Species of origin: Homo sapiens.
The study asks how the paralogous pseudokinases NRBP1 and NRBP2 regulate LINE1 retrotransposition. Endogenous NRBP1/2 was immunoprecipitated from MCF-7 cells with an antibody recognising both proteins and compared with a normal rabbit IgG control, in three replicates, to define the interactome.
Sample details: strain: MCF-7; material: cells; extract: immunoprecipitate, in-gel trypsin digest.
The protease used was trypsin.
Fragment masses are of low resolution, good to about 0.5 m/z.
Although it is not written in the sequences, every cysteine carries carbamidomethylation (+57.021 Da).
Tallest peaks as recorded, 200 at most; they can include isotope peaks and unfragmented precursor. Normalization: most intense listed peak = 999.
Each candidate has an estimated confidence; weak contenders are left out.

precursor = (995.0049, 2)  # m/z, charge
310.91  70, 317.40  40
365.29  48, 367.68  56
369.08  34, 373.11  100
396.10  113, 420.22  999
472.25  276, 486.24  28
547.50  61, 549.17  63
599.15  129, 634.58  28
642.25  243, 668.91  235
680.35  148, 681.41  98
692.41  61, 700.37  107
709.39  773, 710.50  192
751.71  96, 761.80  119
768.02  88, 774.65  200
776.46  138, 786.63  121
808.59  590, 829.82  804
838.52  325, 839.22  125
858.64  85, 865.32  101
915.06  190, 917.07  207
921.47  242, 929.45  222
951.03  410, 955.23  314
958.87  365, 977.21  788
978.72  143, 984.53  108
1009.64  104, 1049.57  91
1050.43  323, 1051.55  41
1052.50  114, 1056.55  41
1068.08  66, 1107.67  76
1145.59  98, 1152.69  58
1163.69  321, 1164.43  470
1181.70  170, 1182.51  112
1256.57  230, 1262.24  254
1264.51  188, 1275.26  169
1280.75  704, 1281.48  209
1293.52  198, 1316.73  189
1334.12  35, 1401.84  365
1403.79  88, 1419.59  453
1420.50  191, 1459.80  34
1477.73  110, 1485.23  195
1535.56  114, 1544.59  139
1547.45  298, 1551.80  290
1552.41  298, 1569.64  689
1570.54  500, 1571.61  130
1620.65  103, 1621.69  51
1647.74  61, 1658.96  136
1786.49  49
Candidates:
#1 EAIQQQQNQLVW[Trp->Kynurenin]VSEGK, 90%
Elemental formula: C85H137N25O30
Calculated monoisotopic mass: 1987.9963 Da
Precursor mass error: -0.5 ppm
Explained intensity: 41%
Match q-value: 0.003
Precursor neutral mass: 1987.995 Da
Peaks accounted for:
420.22: y4
680.35: b6-H2O
692.41: y6-NH3
709.39: y6
710.50: y6 13C
774.65: y13++
808.59: y7
838.52: y14++
921.47: y8
1049.57: y9
1050.43: b9-H2O
1145.59: y10-H2O
1163.69: y10
1181.70: b10
1182.51: b10 13C
1280.75: b11
1419.59: y12
1420.50: y12 13C
1551.80: b13-H2O
1569.64: b13
1570.54: b13 13C